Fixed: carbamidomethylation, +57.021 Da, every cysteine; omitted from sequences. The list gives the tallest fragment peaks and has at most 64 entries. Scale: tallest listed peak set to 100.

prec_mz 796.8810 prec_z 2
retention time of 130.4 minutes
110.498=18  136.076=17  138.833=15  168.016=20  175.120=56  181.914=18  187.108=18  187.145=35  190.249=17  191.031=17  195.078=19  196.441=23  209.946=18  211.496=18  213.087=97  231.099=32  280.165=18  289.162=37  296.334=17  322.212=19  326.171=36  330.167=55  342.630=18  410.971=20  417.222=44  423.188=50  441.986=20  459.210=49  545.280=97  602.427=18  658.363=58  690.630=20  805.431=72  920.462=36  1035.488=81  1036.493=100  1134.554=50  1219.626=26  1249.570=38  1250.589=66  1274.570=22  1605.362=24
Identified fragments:
mz,ion
175.12,y1
289.16,y2
417.22,y3
545.28,y4
658.36,y5
805.43,y6
920.46,y7
1035.49,y8
1134.55,y9
1249.57,y10
231.10,b2
459.21,b4
213.09,b2-H2O
326.17,b3-H2O
330.17,int. TLD
1036.49,y8 M+1
Proposed peptide: [+42.0106]-STLDVDDFIQQNR, confident, 99%
Elemental formula: C67H105N19O26
Precursor mass error: -0.2 ppm
Bonds covered: 11 of 12
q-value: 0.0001
Source protein: CDKN2A interacting protein N-terminal like (CDKN2AIPNL, A0A671XXM8)
Protein positions: 2-14
Organism: Sparus aurata

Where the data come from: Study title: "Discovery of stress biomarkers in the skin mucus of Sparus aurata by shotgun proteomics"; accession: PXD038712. The sample originates from Sparus aurata. Sample details: material: skin mucus; treatment: hypoxia. Digestion: trypsin. Analysis was carried out on Q Exactive.